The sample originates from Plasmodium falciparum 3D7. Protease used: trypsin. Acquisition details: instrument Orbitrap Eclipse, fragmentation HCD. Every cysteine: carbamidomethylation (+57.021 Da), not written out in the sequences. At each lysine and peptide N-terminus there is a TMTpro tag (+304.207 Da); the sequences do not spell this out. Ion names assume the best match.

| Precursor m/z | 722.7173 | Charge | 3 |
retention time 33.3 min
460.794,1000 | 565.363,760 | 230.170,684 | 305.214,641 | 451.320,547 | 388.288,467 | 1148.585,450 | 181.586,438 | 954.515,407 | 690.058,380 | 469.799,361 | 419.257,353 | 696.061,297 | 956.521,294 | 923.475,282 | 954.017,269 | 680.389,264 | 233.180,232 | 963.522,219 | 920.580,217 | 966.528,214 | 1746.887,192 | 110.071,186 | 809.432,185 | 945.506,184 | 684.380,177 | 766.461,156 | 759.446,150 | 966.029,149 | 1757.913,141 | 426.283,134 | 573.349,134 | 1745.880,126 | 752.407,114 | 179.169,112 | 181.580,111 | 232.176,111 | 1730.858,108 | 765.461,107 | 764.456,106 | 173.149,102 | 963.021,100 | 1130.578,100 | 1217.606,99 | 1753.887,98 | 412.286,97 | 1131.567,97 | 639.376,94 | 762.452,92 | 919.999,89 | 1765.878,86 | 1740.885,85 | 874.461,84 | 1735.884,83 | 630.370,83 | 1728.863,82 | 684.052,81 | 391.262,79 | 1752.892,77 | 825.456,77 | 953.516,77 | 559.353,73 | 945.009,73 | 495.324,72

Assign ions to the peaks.
y1 +K at 451.320 | y2 +N at 565.363 | y3 +D at 680.389 | y4 +E at 809.432 | y5 +N at 923.475 | y7 +PQ at 1148.585 | b1 +N at 419.257 | b2 2+ +K at 426.283 | y7-H2O at 1130.578 | y7-NH3 at 1131.567 | y8-H3PO4 at 1217.606 | y9-NH3 at 1730.858 | y9-H3PO4 2+ at 825.456 | b3-H3PO4 at 920.580 | b3-H3PO4 2+ at 460.794 | b5-H3PO4 2+ at 573.349 | b6-H3PO4 2+ at 630.370 | b8-H3PO4 2+ at 752.407 | a1 at 391.262 | precursor-H3PO4 3+ at 690.058 | tag ion at 305.214

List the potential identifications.
NKS[Phospho]PQNEDNK (confidence 0.99)

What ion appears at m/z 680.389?
m/z 680.389 is y3: the last 3 residues (DNK), charge 1+.